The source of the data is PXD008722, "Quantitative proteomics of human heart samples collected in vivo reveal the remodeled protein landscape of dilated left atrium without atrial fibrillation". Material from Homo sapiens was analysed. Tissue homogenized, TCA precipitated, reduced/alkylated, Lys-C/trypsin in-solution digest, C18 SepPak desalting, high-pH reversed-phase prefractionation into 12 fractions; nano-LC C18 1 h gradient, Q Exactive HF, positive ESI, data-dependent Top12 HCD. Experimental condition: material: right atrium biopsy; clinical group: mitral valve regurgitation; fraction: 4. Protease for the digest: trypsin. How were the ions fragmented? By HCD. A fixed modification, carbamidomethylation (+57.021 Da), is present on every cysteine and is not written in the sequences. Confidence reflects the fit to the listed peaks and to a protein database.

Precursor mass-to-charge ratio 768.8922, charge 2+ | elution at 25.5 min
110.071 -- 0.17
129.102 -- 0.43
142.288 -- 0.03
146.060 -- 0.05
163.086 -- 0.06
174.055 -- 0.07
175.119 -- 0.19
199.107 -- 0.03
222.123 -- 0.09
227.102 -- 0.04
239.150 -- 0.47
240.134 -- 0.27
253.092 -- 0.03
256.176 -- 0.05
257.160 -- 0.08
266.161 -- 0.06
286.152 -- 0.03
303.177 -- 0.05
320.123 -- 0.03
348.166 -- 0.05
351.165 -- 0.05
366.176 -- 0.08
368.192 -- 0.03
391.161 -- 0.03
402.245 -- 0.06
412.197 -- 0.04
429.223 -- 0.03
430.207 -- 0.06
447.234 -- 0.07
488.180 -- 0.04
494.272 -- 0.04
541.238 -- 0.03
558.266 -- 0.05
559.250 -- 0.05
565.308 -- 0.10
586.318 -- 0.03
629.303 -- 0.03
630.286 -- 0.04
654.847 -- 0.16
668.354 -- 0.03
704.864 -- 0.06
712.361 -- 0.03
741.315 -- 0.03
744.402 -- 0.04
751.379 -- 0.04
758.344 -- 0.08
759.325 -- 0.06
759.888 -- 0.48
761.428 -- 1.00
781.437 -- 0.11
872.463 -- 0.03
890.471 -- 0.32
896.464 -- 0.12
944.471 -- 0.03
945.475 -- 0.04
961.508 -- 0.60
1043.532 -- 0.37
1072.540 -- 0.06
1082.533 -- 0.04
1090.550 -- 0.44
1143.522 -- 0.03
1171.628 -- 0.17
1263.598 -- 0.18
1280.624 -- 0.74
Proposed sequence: QKW[Trp->Kynurenin]EAEPVYVQR (90%)
Formula: C69H105N19O21
Theoretical neutral mass: 1535.7732 Da
Precursor error: -2.2 ppm
Bond coverage: 10 of 11
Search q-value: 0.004
Protein match: Zinc-alpha-2-glycoprotein (AZGP1, P25311)
Species: Homo sapiens
Neutral mass: 1535.770 Da
Stretches of unproven order: P7-V8
Ion assignments:
175.119: y(1)
303.177: y(2)
402.245: y(3)
565.308: y(4)
761.428: y(6)
890.471: y(7)
961.508: y(8)
1090.550: y(9)
1280.624: y(10)
704.864: y(11)++
257.160: b(2)
447.234: b(3)
286.152: y(2)-NH3
744.402: y(6)-NH3
872.463: y(7)-H2O
1072.540: y(9)-H2O
1263.598: y(10)-NH3
239.150: b(2)-H2O
240.134: b(2)-NH3
429.223: b(3)-H2O
430.207: b(3)-NH3
558.266: b(4)-H2O
559.250: b(4)-NH3
629.303: b(5)-H2O
630.286: b(5)-NH3
758.344: b(6)-H2O
759.325: b(6)-NH3
759.888: p-H2O++
199.107: int(EP-CO)
227.102: int(EP)
320.123: int(W[Trp->Kynurenin]E)
391.161: int(W[Trp->Kynurenin]EA)